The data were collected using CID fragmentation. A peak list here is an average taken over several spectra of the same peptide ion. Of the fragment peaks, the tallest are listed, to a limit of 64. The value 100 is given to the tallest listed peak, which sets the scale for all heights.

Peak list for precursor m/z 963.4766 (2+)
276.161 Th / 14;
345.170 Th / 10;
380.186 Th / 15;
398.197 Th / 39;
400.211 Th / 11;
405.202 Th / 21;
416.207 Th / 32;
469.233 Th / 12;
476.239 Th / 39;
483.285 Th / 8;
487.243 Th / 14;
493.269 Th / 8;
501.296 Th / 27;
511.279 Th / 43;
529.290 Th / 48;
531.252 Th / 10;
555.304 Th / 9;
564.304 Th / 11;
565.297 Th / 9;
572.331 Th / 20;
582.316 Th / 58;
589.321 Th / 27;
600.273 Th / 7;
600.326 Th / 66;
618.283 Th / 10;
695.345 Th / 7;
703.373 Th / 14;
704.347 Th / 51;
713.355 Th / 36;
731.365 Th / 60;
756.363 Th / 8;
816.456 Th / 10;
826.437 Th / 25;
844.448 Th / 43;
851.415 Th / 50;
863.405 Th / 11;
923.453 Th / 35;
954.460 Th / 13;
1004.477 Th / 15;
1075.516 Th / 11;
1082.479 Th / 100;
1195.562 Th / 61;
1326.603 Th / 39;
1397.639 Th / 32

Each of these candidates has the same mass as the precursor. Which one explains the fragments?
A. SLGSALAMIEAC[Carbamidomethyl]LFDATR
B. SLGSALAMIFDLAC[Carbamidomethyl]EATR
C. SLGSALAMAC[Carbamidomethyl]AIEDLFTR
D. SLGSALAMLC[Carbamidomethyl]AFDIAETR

SLGSALAMLC[Carbamidomethyl]AFDIAETR, choice D.

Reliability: 99%
Peak identities: 276.161 (y2); 345.170 (b4); 398.197 (b5-H2O); 405.202 (y3); 416.207 (b5); 476.239 (y4); 501.296 (a6); 511.279 (b6-H2O); 529.290 (b6); 572.331 (a7); 582.316 (b7-H2O); 589.321 (y5); 600.326 (b7); 703.373 (a8); 704.347 (y6); 713.355 (b8-H2O); 731.365 (b8); 816.456 (a9); 826.437 (b9-H2O); 844.448 (b9); 851.415 (y7); 863.405 (y16++); 954.460 (prec-H2O++); 1004.477 (b10); 1075.516 (b11); 1082.479 (y9); 1195.562 (y10); 1326.603 (y11); 1397.639 (y12)